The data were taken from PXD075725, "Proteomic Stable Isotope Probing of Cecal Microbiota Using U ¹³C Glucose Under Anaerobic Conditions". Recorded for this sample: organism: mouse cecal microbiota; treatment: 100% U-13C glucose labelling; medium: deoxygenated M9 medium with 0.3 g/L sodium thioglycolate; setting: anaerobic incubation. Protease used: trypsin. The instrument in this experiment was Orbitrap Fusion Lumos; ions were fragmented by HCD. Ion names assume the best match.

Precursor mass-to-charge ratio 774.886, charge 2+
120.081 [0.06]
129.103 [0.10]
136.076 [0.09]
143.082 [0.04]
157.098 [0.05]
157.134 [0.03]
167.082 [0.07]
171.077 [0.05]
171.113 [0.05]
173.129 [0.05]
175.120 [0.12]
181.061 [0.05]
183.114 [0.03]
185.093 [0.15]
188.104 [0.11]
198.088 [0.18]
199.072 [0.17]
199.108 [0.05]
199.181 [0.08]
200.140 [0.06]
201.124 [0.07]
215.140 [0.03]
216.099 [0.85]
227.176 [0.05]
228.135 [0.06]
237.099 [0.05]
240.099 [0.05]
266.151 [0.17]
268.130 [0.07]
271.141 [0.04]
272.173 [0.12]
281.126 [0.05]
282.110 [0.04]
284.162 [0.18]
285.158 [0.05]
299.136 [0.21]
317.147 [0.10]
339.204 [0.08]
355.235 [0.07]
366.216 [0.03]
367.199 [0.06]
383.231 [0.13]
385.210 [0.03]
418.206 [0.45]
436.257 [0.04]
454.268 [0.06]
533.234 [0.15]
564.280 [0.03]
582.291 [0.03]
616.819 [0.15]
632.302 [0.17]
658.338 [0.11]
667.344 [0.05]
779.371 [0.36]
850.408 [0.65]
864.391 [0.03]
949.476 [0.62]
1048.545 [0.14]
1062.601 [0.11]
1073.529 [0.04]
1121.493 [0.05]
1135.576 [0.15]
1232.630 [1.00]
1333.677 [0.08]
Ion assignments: 175.120 is y1 +R; 418.206 is y4 +GGE; 533.234 is y5 +D; 632.302 is y6 +V; 779.371 is y7 +F; 850.408 is y8 +A; 949.476 is y9 +V; 1048.545 is y10 +V; 1135.576 is y11 +S; 1232.630 is y12 +P; 616.819 is y12^2; 1333.677 is y13 +T; 667.344 is y13^2; 216.099 is b2 +NT; 317.147 is b3 +T; 658.338 is y13-18^2; 198.088 is b2-18; 199.072 is b2-17; 299.136 is b3-18; 582.291 is b6-18; 188.104 is a2; 157.098 is internal PS-28; 167.082 is internal PS-18; 171.113 is internal VA; 185.093 is internal PS; 199.108 is internal TP; 266.151 is internal PSV-18; 284.162 is internal PSV; 383.231 is internal PSVV; 385.210 is internal TPSV; 454.268 is internal PSVVA; 120.081 is imm. F
Ranked matches:
- NTTPSVVAFVDGGER (very strong)
Formula: C66H105N19O24; Intensity explained: 79%; Neutral mass: 1547.757 Da; Residues whose order the peaks leave open: N1-T2, G12-E14